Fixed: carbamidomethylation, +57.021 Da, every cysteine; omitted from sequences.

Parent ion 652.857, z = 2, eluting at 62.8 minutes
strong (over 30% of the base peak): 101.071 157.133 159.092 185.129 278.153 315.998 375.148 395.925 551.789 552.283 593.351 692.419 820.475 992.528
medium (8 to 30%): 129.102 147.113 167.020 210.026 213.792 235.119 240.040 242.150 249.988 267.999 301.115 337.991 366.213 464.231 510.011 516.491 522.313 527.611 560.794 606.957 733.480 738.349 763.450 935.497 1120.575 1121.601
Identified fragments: y3+ +PHL = 366.213, y4+ +R = 522.313, y5+ +A = 593.351, y6+ +V = 692.419, y7+ +A = 763.450, y8+ +G = 820.475, y9+ +D = 935.497, y10+ +G = 992.528, y11+ +Q = 1120.575, y11++ = 560.794, b2+ +AI = 185.129, y11-H2O++ = 551.789, y11-NH3++ = 552.283, a2+ = 157.133, int. PH = 235.119, int. IQ = 242.150, int. QGD = 301.115, Imm-Q = 101.071
Proposed peptide: AIQGDGAVARPHL 0.99
PTMs: none
Theoretical neutral mass: 1303.6997 Da
Intensity explained: 58%
Cleavages seen: 9 of 12
Measured neutral mass: 1303.699 Da

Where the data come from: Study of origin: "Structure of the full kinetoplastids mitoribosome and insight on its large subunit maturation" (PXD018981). Species listed for the study: Leishmania tarentolae and Trypanosoma cruzi cruzi. Proteins were proteolysed with trypsin. The measurements were made on Q Exactive.